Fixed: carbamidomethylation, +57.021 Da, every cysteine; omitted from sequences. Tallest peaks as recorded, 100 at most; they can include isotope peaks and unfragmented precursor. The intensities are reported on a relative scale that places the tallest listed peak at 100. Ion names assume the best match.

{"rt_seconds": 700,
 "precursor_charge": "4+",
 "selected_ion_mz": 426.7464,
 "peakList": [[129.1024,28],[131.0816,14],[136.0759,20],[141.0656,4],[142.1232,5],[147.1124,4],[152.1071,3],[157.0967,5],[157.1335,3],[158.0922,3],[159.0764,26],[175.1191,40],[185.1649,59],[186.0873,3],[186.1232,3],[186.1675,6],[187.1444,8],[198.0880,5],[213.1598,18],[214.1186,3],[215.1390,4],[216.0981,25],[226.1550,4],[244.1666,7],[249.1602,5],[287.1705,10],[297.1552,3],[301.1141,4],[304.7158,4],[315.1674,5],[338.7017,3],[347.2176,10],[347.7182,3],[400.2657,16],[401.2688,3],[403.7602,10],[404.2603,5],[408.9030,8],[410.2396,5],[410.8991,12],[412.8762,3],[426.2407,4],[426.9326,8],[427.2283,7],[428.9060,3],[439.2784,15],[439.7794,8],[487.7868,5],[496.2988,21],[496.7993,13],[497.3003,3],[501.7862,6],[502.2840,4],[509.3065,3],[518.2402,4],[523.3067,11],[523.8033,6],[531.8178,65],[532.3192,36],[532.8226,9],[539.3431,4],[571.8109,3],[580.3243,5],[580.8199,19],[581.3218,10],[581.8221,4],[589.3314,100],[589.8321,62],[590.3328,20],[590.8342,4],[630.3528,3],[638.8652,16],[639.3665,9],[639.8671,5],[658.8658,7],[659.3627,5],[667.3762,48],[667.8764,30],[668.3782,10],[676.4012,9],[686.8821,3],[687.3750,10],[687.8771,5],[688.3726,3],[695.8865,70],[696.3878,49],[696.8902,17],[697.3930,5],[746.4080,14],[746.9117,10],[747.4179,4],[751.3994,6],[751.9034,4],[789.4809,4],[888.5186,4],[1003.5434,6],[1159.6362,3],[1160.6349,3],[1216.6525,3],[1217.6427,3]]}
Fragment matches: 589.3314 is y10++, 695.8865 is y13++, 531.8178 is y9++, 589.8321 is y10++ isotope, 185.1649 is a2, 696.3878 is y13++ isotope, 667.3762 is y12++, 175.1191 is y1, 532.3192 is y9++ isotope, 667.8764 is y12++ isotope, 129.1024 is internal GV-CO, 159.0764 is internal TG, 216.0981 is internal TGG, 496.2988 is y8++, 590.3328 is y10++ 2nd isotope, 580.8199 is y10-NH3++, 213.1598 is b2, 696.8902 is y13++ 2nd isotope, 638.8652 is y11++, 400.2657 is y3, 439.2784 is y7++, 131.0816 is internal TG-CO, 746.4080 is y14++, 496.7993 is y8++ isotope, 523.3067 is y9-NH3++, 668.3782 is y12++ 2nd isotope, 581.3218 is y10-NH3++ isotope, 687.3750 is y13-NH3++, 403.7602 is y6++, 746.9117 is y14++ isotope, 347.2176 is y5++, 676.4012 is y5-NH3, 639.3665 is y11++ isotope, 532.8226 is y9++ 2nd isotope, 439.7794 is y7++ isotope, 187.1444 is internal LT-CO, 658.8658 is y12-NH3++, 186.1675 is a2 isotope, 523.8033 is y9-NH3++ isotope, 659.3627 is y12-NH3++ isotope, 198.0880 is internal TGG-H2O, 315.1674 is internal TGGV, 487.7868 is y8-NH3++, 697.3930 is y13++ 3rd isotope, 404.2603 is y6++ isotope, 410.2396 is b5-H2O, 580.3243 is y10-H2O++, 687.8771 is y13-NH3++ isotope, 639.8671 is y11++ 2nd isotope, 157.0967 is internal GV, 301.1141 is internal DAN, 590.8342 is y10++ 3rd isotope, 226.1550 is internal PK, 215.1390 is internal LT, 141.0656 is internal TG-H2O, 789.4809 is y6-NH3, 581.8221 is y10-NH3++ 2nd isotope, 747.4179 is y14++ 2nd isotope, 539.3431 is y4-NH3, 186.0873 is internal AN, 497.3003 is y8++ 2nd isotope, 338.7017 is y5-NH3++, 630.3528 is y11-NH3++, 214.1186 is internal GGV, 1160.6349 is y10-NH3, 509.3065 is b6-H2O, 401.2688 is y3 isotope, 347.7182 is y5++ isotope, 688.3726 is y13-NH3++ 2nd isotope, 158.0922 is y1-NH3, 686.8821 is y13-H2O++, 1159.6362 is y10-H2O
Proposed sequence: VLTGGVDANALHRPKR
Probability correct: 99%
Formula: C73H126N26O21
Precursor mass error: -1.5 ppm
Intensity explained: 87%
Bond coverage: 12 of 15
Order not fixed by the main ion series: V1-L2, H12-R13, P14-K15

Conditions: Proteolysis was carried out with trypsin. Instrument and fragmentation method: Q Exactive, HCD.